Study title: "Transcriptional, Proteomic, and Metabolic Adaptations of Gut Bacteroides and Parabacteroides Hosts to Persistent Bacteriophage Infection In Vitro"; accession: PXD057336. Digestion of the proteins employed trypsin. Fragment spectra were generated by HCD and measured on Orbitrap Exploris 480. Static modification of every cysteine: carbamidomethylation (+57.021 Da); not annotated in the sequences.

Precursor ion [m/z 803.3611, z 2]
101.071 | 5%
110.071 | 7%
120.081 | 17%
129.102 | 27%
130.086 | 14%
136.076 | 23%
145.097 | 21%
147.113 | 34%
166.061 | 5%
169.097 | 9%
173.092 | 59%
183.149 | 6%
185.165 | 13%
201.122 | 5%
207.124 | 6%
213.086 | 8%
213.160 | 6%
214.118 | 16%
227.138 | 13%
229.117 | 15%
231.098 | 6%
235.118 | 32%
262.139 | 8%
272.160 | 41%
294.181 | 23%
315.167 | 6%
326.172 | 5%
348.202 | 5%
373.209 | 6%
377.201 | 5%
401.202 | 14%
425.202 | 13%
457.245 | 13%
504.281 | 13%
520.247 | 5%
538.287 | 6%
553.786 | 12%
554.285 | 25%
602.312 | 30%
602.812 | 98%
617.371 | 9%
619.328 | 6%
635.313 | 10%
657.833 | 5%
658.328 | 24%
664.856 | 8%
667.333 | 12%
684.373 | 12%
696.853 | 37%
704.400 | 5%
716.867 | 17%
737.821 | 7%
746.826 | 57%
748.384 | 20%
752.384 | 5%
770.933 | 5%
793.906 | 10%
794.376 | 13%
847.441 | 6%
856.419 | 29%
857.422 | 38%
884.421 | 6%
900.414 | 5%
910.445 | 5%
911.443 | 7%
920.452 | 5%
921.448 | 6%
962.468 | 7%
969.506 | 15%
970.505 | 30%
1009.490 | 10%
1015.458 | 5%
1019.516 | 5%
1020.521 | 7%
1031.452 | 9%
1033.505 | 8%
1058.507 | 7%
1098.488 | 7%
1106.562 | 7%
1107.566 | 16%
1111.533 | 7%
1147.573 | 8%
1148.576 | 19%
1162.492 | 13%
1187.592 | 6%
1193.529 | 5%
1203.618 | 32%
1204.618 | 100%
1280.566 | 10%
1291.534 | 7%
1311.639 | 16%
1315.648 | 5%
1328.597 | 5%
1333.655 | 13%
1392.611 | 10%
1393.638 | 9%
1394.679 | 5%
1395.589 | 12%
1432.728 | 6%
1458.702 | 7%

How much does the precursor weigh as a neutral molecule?
1604.708 Da; that is (m/z − 1.00728) times 2.

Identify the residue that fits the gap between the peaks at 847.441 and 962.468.
Peak-to-peak difference 115.027; matches aspartate (D), residue mass 115.027.

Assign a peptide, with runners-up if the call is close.
IPDSCADVEELTEK
How sure: 90%

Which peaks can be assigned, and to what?
- y1-H2O, 129.102
- y1-NH3, 130.086
- y1, 147.113
- a2, 183.149
- b3, 326.172
- y3, 377.201
- y5, 619.328
- y13-H2O++, 737.821
- y13++, 746.826
- y7, 847.441
- y8, 962.468
- y9, 1033.505
- y10, 1193.529
- y11, 1280.566
- y12, 1395.589
Likely also present: TAVEPHIGDVQYFK [z=2] - b2 173.092, b3 272.160, y2 294.181, b4 401.202, y3 457.245, b6 635.313, y5 684.373, y7 856.419, b9 920.452, y8 969.506, b10 1019.516, y9 1106.562, b11 1147.573, y10 1203.618